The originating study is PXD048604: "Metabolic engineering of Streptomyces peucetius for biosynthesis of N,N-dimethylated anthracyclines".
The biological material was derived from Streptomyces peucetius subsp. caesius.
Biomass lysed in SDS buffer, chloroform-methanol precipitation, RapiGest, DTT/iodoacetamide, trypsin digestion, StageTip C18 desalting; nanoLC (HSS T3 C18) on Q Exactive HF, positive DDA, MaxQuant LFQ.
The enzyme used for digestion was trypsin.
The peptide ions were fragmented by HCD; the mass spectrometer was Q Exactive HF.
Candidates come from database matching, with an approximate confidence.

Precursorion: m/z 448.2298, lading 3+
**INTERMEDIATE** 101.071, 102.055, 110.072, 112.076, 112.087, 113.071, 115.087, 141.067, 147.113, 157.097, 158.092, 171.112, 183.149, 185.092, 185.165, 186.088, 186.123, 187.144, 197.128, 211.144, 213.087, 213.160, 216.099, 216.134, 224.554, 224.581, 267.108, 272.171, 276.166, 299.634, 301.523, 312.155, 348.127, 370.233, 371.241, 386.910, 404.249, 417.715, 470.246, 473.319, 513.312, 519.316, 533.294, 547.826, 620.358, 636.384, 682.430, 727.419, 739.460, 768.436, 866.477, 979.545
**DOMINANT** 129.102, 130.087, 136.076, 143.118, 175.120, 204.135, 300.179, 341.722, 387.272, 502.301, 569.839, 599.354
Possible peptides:
1. NAAQSGSGAPDVIR	0.90
Modifications: none
Chemical formula: C54H91N19O21
Intensity explained: 29%
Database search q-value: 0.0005
Protein's organism: Streptomyces peucetius
Observed mass: 1341.668 Da
Stretches of unproven order: N1-A2, A3-S7, G8-A9, V12-I13
Assigned peaks: y5 599.354, y1 175.120, y5++ 300.179, y4 502.301, y3 387.272, a2 158.092, Q immonium 101.071, b2 186.088, R-NH3 immonium 112.087, int(PDV) 312.155, y7 727.419, int(SGA) 216.099